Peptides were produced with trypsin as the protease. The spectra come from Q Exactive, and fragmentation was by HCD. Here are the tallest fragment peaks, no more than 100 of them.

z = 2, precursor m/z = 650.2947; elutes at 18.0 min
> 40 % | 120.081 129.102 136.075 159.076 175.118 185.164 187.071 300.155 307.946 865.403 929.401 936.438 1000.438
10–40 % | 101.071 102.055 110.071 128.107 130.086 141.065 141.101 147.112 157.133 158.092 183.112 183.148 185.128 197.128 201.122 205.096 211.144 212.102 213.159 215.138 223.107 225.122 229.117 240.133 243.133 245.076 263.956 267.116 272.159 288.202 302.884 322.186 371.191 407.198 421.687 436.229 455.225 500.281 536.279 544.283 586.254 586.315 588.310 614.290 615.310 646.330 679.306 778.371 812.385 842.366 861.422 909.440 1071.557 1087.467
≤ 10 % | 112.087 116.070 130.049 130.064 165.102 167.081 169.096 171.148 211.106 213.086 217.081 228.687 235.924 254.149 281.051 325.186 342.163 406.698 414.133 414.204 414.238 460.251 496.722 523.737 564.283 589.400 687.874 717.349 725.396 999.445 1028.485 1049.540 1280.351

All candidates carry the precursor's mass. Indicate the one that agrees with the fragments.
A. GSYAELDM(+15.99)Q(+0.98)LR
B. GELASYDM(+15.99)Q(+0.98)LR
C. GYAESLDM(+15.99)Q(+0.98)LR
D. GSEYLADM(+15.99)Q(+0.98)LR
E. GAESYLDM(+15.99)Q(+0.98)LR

Choice B (GELASYDM(+15.99)Q(+0.98)LR). Count the b and y ions that match: 4 for A, 11 for B, 4 for C, 4 for D and 4 for E.

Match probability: 0.99
Annotation:
b2	187.071
immonium Y	136.075
y7-CH4SO	865.403
y7	929.401
b3	300.155
y8-CH4SO	936.438
y1	175.118
y8	1000.438
a2	159.076
y5	679.306
y6-CH4SO	778.371
y4-CH4SO	500.281
y5-CH4SO	615.310
immonium E	102.055
y6	842.366
a3	272.159
y2	288.202
y1-NH3	158.092
y6 2+	421.687
b4	371.191
y4	564.283
immonium R-NH3	112.087